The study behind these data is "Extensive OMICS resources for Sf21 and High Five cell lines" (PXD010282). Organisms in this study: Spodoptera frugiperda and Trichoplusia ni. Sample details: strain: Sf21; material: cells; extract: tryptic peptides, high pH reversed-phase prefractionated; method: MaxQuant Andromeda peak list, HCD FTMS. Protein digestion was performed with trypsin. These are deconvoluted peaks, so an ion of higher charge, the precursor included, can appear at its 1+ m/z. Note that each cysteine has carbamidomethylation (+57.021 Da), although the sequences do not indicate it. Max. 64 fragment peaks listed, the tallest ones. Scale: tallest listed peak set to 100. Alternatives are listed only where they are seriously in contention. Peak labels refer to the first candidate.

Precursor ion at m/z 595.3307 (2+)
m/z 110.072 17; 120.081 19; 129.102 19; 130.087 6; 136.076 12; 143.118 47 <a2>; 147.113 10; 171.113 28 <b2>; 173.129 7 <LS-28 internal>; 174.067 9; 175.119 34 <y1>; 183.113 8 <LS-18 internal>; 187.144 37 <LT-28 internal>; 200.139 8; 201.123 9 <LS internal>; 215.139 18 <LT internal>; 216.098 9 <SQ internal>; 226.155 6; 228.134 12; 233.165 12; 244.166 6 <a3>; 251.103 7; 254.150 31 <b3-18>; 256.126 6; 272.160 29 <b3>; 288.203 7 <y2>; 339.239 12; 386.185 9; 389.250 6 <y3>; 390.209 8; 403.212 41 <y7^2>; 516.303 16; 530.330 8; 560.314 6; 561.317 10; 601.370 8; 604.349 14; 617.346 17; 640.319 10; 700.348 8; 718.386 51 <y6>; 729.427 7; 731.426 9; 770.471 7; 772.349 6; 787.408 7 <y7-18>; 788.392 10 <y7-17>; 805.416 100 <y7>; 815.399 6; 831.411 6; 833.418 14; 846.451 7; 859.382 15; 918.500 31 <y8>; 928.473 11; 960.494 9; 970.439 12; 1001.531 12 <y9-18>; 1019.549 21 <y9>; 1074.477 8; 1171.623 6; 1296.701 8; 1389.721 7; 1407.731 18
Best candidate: GLTLSNSQTIR
Probability correct: 0.99
Also possible: none in contention
Monoisotopic mass: 1188.6463 Da
Mass error: +0.5 ppm
Share of listed intensity explained: 56%
Bond coverage: 7 of 10
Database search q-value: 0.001
Observed mass: 1188.647 Da
Order not fixed by the main ion series: G1-L2, N6-Q8